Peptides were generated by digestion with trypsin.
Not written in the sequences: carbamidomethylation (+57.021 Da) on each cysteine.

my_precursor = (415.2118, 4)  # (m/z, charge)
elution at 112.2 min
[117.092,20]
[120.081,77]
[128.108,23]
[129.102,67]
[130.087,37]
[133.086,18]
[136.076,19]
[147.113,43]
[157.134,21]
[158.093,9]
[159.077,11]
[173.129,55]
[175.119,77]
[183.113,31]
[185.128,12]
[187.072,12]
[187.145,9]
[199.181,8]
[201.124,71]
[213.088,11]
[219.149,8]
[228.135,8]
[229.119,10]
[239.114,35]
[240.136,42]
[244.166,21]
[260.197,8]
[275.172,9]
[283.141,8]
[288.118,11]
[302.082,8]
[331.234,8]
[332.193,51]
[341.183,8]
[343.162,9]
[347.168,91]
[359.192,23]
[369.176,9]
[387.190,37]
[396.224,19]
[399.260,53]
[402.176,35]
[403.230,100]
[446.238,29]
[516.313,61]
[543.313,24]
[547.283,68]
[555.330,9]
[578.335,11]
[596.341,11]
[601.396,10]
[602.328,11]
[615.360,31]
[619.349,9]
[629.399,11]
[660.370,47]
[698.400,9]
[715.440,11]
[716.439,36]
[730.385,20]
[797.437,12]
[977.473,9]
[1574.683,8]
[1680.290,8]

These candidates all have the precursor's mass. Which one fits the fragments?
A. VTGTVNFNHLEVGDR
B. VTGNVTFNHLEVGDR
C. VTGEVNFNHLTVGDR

Candidate C. For the b and y ions, the match counts are 5 for A, 4 for B and 8 for C.

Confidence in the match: 99%
Ions assigned: 120.08 imm(F), 158.09 y1-NH3, 173.13 a2, 175.12 y1, 183.11 b2-H2O, 201.12 b2, 240.14 b3-H2O, 288.12 int(TGE), 343.16 int(EVN), 347.17 y3, 359.19 a4, 369.18 b4-H2O, 387.19 b4, 446.24 y4, 547.28 y5, 660.37 y6, 797.44 y7